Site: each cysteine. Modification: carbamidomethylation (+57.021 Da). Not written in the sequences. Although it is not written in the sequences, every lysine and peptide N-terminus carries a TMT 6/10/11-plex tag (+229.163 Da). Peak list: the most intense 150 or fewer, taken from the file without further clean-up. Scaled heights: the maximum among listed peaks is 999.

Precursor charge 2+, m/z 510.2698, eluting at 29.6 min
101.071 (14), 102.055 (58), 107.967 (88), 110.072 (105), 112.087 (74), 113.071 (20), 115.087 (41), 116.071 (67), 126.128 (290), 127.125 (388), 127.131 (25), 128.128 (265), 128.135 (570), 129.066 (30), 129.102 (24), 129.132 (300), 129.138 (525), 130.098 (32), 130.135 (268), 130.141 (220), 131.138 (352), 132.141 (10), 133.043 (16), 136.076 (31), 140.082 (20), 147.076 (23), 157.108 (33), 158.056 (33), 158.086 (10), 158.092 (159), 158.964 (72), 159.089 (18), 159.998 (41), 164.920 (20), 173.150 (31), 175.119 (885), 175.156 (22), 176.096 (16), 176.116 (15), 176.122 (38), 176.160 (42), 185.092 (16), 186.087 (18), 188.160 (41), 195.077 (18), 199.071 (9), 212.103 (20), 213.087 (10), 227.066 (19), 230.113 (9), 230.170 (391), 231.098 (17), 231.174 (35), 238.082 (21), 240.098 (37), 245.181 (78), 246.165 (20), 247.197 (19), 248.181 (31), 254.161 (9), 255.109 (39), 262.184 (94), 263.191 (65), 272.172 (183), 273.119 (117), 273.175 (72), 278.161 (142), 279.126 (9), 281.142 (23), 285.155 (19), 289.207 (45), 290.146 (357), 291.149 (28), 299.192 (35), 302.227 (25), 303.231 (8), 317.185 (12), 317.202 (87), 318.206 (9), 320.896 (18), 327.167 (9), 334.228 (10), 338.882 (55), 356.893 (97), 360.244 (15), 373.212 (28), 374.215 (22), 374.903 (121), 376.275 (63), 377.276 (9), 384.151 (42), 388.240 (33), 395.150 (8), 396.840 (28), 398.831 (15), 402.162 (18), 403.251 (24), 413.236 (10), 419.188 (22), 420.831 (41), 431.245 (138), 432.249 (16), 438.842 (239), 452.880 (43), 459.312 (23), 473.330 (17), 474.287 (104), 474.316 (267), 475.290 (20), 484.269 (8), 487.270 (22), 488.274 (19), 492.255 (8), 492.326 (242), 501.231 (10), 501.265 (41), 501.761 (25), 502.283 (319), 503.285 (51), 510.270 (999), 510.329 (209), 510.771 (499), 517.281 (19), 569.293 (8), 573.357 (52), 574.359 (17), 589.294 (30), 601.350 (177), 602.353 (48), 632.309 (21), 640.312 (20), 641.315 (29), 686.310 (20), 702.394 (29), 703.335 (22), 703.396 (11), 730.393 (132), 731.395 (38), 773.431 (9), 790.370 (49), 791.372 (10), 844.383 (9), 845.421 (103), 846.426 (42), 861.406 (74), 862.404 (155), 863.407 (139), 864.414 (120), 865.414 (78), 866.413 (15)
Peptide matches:
  SNAVEDR (99%)
Elemental formula: C38[13C]4H71N12[15N]O16 | Monoisotopic mass: 1018.5246 Da | Precursor error: +0.4 ppm | Measured neutral mass: 1018.525 Da | Order taken from the database: none
Peak labels:
175.12  y1
290.15  y2
419.19  y3
589.29  y5
703.34  y6
317.20  b1
431.25  b2
502.28  b3
601.35  b4
730.39  b5
845.42  b6
157.11  y1-H2O
158.09  y1-NH3
273.12  y2-NH3
402.16  y3-NH3
501.23  y4-NH3
686.31  y6-NH3
413.24  b2-H2O
484.27  b3-H2O
289.21  a1
403.25  a2
474.29  a3
573.36  a4
702.39  a5
501.27  precursor-H2O²⁺
510.27  precursor²⁺
186.09  int(NA)
285.16  int(NAV)
102.06  imm E
112.09  imm R-NH3
230.17  cleaved tag
126.13  reporter ion
127.13  reporter ion
127.13  reporter ion
128.13  reporter ion
128.14  reporter ion
129.13  reporter ion
129.14  reporter ion
130.14  reporter ion
130.14  reporter ion
131.14  reporter ion
132.14  reporter ion+i
231.17  cleaved tag+i
291.15  y2+i
318.21  b1+i
432.25  b2+i
475.29  a3+i
501.76  precursor-H2O²⁺+i
503.29  b3+i
510.77  precursor²⁺+i
574.36  a4+i
602.35  b4+i
703.40  a5+i
731.40  b5+i
846.43  b6+i

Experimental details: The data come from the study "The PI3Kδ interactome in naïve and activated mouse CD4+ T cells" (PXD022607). The sample analysed here came from Mus musculus. Recorded for this sample: material: CD4+ T cell blasts; extract: streptavidin affinity purification; mixed: p110δ-AviTag vs control pull-down, unstimulated vs TCR-stimulated. Proteolysis was carried out with trypsin. The instrument was Q Exactive Plus, and the fragmentation method was HCD.